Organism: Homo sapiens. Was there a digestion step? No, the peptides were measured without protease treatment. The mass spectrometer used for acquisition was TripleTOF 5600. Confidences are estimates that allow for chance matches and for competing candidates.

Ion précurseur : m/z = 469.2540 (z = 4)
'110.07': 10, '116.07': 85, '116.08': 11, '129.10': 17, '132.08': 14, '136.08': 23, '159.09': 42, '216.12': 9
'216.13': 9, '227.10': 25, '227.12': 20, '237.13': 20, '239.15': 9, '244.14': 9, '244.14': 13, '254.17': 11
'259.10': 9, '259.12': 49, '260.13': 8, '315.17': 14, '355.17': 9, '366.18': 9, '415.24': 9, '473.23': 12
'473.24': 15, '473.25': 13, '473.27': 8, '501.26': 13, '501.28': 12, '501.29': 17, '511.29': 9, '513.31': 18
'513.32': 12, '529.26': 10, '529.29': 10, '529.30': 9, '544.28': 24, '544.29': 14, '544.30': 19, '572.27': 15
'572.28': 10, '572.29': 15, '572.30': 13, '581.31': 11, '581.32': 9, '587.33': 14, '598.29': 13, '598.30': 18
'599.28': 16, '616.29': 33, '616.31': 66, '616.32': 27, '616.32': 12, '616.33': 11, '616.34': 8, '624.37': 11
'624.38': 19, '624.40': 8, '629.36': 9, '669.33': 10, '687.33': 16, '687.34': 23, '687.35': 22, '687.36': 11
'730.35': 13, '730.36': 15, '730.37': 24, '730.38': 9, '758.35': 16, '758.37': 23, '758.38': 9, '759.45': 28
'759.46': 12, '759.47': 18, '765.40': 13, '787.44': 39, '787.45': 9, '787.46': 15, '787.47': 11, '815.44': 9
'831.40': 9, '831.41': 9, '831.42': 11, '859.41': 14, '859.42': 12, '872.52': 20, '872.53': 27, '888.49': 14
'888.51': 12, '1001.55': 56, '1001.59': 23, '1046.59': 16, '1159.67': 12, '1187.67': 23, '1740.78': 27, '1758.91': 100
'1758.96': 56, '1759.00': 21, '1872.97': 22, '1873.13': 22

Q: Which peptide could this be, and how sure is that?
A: LPREKYLTWASRQEP [confident]

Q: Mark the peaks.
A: 1758.91 [b14], 116.07 [y1], 616.31 [y5], 159.09 [Imm-W], 227.10 [y2-H2O], 544.28 [y9 2+], 1187.67 [b9], 136.08 [Imm-Y], 687.34 [y6], 1001.59 [b8], 624.38 [b5], 501.29 [b8 2+], 599.28 [y5-NH3], 315.17 [int(ASR)], 501.26 [int(WASR)], 598.29 [y5-H2O], 501.28 [b12 3+], 1159.67 [a9], 759.46 [a6], 669.33 [y6-H2O], 529.26 [y4], 355.17 [y3-H2O], 815.44 [b13 2+], 787.45 [b6]

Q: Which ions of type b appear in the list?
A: b5, b6, b8, b9, b12, b13 and b14.